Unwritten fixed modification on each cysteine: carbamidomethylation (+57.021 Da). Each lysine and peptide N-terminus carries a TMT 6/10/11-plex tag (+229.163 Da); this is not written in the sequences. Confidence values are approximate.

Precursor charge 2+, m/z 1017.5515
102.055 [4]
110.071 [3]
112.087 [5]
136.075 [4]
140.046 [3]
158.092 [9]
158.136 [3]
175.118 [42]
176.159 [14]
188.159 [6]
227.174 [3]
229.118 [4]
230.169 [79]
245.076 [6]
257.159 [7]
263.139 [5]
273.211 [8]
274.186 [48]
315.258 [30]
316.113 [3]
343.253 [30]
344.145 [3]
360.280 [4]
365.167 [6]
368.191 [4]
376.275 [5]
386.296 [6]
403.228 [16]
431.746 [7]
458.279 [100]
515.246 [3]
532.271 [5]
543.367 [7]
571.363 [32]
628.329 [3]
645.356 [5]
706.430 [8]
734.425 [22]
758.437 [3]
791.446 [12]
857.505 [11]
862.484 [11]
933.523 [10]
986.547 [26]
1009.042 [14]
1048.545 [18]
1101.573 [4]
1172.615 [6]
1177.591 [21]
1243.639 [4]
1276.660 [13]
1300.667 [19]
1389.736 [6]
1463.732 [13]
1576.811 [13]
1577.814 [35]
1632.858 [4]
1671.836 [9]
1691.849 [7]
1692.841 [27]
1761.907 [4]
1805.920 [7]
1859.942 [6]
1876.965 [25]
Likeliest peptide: IDLYGAADEVLLEEVR
Conf.: almost certain, 99%
PTMs: only the fixed ones
Molecular formula: C88[13C]4H149N20[15N]O30
Calculated monoisotopic mass: 2033.0884 Da
Precursor mass error: +0.0 ppm
Matched intensity: 78%
Bonds covered: 15 of 15
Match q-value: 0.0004
Protein: E3 ubiquitin protein ligase (NEMVEDRAFT_v1g247601, A7SV65)
Residues: 257-272
Protein's organism: Nematostella vectensis
Observed mass: 2033.088 Da
Peak identities: [(175.118, "y1"), (274.186, "y2"), (403.228, "y3"), (532.271, "y4"), (645.356, "y5"), (758.437, "y6"), (857.505, "y7"), (986.547, "y8"), (1101.573, "y9"), (1172.615, "y10"), (1243.639, "y11"), (1300.667, "y12"), (1463.732, "y13"), (1576.811, "y14"), (1691.849, "y15"), (343.253, "b1"), (458.279, "b2"), (571.363, "b3"), (734.425, "b4"), (791.446, "b5"), (862.484, "b6"), (933.523, "b7"), (1048.545, "b8"), (1177.591, "b9"), (1276.660, "b10"), (1389.736, "b11"), (158.092, "y1-NH3"), (257.159, "y2-NH3"), (515.246, "y4-NH3"), (628.329, "y5-NH3"), (315.258, "a1"), (543.367, "a3"), (706.430, "a4"), (1009.042, "precursor-NH3 2+"), (227.174, "internal-LL"), (229.118, "internal-DL"), (245.076, "internal-DE"), (316.113, "internal-ADE"), (344.145, "internal-DEV"), (102.055, "immonium E"), (112.087, "immonium R-NH3"), (136.075, "immonium Y"), (230.169, "whole tag")]

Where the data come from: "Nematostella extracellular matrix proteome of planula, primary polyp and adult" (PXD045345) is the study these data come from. The specimen is from Nematostella vectensis. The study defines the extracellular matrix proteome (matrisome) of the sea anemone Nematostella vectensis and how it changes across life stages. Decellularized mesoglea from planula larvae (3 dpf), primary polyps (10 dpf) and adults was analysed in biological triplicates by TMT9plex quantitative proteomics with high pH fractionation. The sample: material: decellularized mesoglea (extracellular matrix). The proteins had been digested by trypsin. The mass spectrometer was Q Exactive.